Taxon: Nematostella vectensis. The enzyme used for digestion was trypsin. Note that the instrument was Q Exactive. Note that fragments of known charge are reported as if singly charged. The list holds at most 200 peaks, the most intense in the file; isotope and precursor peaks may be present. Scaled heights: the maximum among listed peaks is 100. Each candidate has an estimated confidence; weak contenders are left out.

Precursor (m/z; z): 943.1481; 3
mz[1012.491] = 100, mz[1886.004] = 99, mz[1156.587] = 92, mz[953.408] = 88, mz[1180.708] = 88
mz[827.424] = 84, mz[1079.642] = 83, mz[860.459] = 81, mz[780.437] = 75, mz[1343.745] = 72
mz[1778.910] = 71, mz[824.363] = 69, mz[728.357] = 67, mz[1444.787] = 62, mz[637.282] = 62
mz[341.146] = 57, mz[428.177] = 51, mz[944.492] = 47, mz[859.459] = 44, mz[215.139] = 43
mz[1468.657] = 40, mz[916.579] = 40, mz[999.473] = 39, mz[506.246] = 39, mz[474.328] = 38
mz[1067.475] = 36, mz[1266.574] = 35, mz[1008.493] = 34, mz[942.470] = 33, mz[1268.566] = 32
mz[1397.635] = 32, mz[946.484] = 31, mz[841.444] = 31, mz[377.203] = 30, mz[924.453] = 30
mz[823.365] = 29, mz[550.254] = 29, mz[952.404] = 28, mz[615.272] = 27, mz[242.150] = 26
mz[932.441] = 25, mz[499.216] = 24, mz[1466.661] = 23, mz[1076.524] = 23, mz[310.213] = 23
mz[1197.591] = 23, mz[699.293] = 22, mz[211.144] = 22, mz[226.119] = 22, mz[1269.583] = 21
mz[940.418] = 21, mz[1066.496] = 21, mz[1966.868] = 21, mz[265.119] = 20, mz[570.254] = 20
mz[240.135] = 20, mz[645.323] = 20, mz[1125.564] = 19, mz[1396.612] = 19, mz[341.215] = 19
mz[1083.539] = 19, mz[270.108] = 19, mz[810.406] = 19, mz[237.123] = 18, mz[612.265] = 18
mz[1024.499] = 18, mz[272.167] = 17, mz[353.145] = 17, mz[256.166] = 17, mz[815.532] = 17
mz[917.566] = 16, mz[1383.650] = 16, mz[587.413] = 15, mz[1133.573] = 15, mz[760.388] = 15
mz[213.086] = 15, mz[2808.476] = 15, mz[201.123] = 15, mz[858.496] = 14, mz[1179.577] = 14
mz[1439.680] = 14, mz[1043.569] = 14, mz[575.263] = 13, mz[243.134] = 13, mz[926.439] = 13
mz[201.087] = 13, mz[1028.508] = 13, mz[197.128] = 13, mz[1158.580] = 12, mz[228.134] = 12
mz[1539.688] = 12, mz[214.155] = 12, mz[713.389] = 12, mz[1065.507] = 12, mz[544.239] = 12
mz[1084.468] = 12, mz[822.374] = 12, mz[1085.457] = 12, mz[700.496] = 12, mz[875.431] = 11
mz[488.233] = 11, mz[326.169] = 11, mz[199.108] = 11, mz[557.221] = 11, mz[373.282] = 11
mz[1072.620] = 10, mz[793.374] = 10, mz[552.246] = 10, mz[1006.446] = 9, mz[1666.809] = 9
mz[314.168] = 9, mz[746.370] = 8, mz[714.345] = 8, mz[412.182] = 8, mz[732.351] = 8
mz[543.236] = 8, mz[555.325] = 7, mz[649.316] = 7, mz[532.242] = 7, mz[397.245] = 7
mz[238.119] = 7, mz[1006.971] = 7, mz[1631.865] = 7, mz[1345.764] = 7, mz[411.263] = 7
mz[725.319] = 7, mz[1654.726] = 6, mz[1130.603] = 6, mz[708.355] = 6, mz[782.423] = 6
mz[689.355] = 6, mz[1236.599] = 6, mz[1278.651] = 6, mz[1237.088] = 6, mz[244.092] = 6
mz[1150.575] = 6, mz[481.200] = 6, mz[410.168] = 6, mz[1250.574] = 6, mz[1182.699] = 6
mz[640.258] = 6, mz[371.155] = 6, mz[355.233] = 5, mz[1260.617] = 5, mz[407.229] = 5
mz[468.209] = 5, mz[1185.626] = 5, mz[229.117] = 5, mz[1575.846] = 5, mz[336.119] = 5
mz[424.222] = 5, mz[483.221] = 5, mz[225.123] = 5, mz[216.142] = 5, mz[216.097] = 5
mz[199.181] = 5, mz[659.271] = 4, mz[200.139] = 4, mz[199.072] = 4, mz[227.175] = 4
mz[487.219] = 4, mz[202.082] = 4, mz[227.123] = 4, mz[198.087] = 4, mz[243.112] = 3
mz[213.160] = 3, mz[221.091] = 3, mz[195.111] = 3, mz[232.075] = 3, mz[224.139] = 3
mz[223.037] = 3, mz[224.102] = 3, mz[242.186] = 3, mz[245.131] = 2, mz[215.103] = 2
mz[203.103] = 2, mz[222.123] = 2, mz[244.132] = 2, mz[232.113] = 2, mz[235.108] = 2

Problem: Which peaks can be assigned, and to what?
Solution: 242.186 [y2-H2O+] | 270.108 [int. DGP] | 314.168 [int. EAL] | 371.155 [int. DGPT] | 373.282 [y3+] | 474.328 [y4+] | 544.239 [b5+] | 587.413 [y5+] | 615.272 [b6+] | 700.496 [y6+] | 728.357 [b7+] | 810.406 [b8-NH3+] | 815.532 [y7+] | 824.363 [b16++] | 827.424 [b8+] | 916.579 [y8+] | 924.453 [b9-H2O+] | 999.473 [b10+] | 1006.971 [b19++] | 1079.642 [y9+] | 1179.577 [b12-H2O+] | 1197.591 [b12+] | 1236.599 [b13-H2O+] | 1343.745 [y11+] | 1383.650 [b14+] | 1444.787 [y12+] | 1466.661 [b15-H2O+] | 1886.004 [y17+]

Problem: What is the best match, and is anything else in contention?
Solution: NGDKEALVDGPTGETYTYTDLITLIK (confidence 0.99)

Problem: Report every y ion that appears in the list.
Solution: y3, y4, y5, y6, y7, y8, y9, y11, y12 and y17.

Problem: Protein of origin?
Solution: Luciferin 4-monooxygenase (NEMVEDRAFT_v1g114506, A7SDT0), residues 31 to 56.

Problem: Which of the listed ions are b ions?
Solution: b5, b6, b7, b8, b10, b12, b14, b16 and b19.

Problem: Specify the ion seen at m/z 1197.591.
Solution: Identity of m/z 1197.591: b12+ - the first 12 residues (NGDKEALVDGPT), charge 1+.